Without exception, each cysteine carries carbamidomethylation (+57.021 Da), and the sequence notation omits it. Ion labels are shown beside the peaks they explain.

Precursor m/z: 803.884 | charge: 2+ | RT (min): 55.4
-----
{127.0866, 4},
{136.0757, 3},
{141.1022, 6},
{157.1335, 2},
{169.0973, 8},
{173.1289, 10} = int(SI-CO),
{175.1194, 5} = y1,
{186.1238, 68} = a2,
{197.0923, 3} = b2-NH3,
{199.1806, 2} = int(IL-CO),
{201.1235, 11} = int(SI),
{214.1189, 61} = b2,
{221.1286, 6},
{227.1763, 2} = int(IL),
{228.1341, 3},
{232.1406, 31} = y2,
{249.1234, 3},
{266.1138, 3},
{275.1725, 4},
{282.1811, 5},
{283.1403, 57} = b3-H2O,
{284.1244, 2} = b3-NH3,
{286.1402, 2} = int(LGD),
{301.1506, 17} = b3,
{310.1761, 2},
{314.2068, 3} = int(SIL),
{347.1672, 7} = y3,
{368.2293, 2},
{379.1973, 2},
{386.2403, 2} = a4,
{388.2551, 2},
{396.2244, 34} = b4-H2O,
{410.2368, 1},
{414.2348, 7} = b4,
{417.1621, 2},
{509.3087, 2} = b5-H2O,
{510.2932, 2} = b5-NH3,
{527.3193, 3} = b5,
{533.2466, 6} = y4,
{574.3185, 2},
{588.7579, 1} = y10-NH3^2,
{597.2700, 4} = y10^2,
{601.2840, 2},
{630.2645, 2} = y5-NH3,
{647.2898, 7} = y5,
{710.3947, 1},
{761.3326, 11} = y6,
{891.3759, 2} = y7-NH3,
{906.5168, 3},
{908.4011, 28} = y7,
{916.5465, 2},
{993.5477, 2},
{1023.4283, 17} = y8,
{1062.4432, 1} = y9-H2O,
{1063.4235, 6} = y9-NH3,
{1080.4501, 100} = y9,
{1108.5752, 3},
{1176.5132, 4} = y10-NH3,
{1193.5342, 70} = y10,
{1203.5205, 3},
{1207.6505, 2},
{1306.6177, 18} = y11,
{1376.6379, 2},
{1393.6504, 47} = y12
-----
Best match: NVSILGDFNNWDGR
Conf.: 0.99
PTMs: none; Monoisotopic mass: 1605.7536 Da; Intensity explained: 89%; Bond coverage: 12 of 13; Source protein: 1,4-alpha-glucan branching enzyme GlgB (glgB, P52981); Protein positions: 153-166; Precursor neutral mass: 1605.753 Da

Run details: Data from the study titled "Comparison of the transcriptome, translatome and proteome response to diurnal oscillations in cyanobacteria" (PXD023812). The biological material was derived from Synechocystis sp. PCC 6803 substr. GT-I. Experimental condition: strain: PCC 6803 substrain GT-I; material: cells; medium: BG-11; setting: turbidostat photobioreactor, artificial day-night light regime, 7% CO2. Protein digestion was performed with trypsin. Mass spectrometer: Q Exactive HF. Fragmentation method: HCD.